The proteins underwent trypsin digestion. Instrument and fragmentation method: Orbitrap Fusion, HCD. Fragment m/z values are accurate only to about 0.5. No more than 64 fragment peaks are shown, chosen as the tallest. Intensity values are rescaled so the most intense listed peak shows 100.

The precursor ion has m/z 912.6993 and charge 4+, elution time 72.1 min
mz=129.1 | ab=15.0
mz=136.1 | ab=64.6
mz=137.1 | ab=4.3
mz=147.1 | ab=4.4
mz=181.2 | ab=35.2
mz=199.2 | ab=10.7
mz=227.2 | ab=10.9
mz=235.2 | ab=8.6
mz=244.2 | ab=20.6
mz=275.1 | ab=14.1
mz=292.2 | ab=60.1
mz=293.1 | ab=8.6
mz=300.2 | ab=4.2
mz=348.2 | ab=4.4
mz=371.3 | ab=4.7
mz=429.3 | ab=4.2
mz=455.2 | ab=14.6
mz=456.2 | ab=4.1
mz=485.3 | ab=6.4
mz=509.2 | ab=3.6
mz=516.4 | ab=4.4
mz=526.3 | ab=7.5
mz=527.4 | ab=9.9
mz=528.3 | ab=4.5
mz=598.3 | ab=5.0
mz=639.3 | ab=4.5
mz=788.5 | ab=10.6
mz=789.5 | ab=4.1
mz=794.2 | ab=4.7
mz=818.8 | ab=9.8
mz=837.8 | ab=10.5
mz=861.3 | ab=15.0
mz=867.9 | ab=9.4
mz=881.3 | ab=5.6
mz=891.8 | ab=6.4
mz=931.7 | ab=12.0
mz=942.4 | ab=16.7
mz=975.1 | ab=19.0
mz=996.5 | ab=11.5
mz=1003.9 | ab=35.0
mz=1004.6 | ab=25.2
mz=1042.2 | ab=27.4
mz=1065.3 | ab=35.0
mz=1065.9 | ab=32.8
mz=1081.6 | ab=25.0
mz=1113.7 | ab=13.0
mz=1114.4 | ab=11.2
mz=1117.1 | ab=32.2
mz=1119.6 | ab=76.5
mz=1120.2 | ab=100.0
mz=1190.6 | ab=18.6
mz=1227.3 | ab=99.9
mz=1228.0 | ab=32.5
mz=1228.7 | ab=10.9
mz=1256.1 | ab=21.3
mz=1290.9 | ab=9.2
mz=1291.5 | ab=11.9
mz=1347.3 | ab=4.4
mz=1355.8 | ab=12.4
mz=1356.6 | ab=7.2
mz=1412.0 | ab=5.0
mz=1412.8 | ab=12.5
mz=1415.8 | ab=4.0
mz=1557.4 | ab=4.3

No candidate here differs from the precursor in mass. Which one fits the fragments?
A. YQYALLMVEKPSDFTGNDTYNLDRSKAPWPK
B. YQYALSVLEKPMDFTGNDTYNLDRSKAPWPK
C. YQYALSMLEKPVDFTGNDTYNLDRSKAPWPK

Answer: B, YQYALSVLEKPMDFTGNDTYNLDRSKAPWPK.

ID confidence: 0.99
Marked peaks: 129.1 (y1-H2O) | 136.1 (imm. Y) | 147.1 (y1) | 227.2 (y2-NH3) | 244.2 (y2) | 275.1 (b2-NH3) | 292.2 (b2) | 455.2 (b3) | 456.2 (b3+i) | 485.3 (y8(2+)) | 526.3 (b4) | 527.4 (y4) | 528.3 (y4+i) | 598.3 (y5) | 639.3 (b5) | 788.5 (y13(2+)) | 818.8 (y21(3+)) | 861.3 (y22(3+)) | 931.7 (y16(2+)) | 975.1 (y25(3+) or b25(3+)) | 1003.9 (y26(3+)) | 1065.3 (y28(3+)) | 1119.6 (y29(3+)) | 1227.3 (y21(2+)) | 1291.5 (y22(2+)) | 1355.8 (y23(2+))